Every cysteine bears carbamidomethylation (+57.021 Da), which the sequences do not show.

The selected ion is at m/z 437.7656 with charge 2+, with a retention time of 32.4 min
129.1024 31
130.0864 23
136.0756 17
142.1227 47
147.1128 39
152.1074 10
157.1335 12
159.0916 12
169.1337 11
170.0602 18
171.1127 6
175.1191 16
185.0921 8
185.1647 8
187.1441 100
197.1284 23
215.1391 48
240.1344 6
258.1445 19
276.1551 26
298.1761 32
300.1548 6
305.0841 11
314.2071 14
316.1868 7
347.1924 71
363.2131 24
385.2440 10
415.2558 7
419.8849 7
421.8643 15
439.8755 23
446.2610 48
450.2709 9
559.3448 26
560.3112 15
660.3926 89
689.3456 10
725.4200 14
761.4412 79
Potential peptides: {"ITTLVAEK": "99%"}
Molecular formula: C39H71N9O13
Theoretical neutral mass: 873.5171 Da
Mass error: -0.6 ppm
Backbone bonds with an ion: 7 of 7
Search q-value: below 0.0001
Measured neutral mass: 873.517 Da
Residues whose order the peaks leave open: none
Explained peaks:
129.1024 31 y(1)-H2O
130.0864 23 y(1)-NH3
136.0756 17 none
142.1227 47 none
147.1128 39 y(1)
152.1074 10 none
157.1335 12 none
159.0916 12 none
169.1337 11 none
170.0602 18 none
171.1127 6 VA internal
175.1191 16 none
185.0921 8 none
185.1647 8 none
187.1441 100 a(2)
197.1284 23 b(2)-H2O
215.1391 48 b(2)
240.1344 6 none
258.1445 19 y(2)-H2O
276.1551 26 y(2)
298.1761 32 b(3)-H2O
300.1548 6 VAE internal
305.0841 11 none
314.2071 14 TLV internal
316.1868 7 b(3)
347.1924 71 y(3)
363.2131 24 none
385.2440 10 TLVA internal
415.2558 7 TTLV internal
419.8849 7 none
421.8643 15 none
439.8755 23 none
446.2610 48 y(4)
450.2709 9 none
559.3448 26 y(5)
560.3112 15 none
660.3926 89 y(6)
689.3456 10 none
725.4200 14 none
761.4412 79 y(7)

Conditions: Recorded for this sample: organism: Arabidopsis thaliana; strain: Col-0; material: purified chloroplasts from rosette leaves; time: about 9 weeks after sowing; medium: potting mix, short day (10 h light); extract: PreOmics iST lysis, S-trap tryptic digest. The peptides result from digestion with trypsin. Fragmentation: HCD; instrument: Q Exactive HF.